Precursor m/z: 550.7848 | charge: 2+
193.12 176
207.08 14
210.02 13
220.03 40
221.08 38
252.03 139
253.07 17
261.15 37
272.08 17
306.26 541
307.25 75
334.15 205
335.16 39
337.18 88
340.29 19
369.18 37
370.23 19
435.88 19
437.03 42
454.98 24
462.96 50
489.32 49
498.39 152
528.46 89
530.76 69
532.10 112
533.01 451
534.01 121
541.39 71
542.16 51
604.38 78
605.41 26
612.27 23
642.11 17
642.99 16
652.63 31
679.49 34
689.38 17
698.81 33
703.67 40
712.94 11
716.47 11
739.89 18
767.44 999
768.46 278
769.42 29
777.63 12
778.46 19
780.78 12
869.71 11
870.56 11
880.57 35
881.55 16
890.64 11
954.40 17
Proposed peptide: (+57.02)-YLYDTQLK
P(correct): 85%
Intensity explained: 53%; Bonds covered: 4 of 7; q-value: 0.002; Precursor neutral mass: 1099.555 Da
Fragment assignments: 193.12 a1, 221.08 b1, 306.26 a2, 334.15 b2, 489.32 y4, 604.38 y5, 605.41 y5 13C, 612.27 b4, 767.44 y6, 768.46 y6 13C, 880.57 y7, 881.55 y7 13C

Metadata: This sample is of Saccharomyces cerevisiae origin. Experimental condition: material: Snf2-GFP affinity purification; extract: GFP nanobody pull-down, in-gel trypsin digest. Proteolysis: trypsin. Mass spectrometer: Orbitrap Fusion. The fragment scans are low resolution (about ±0.5 m/z).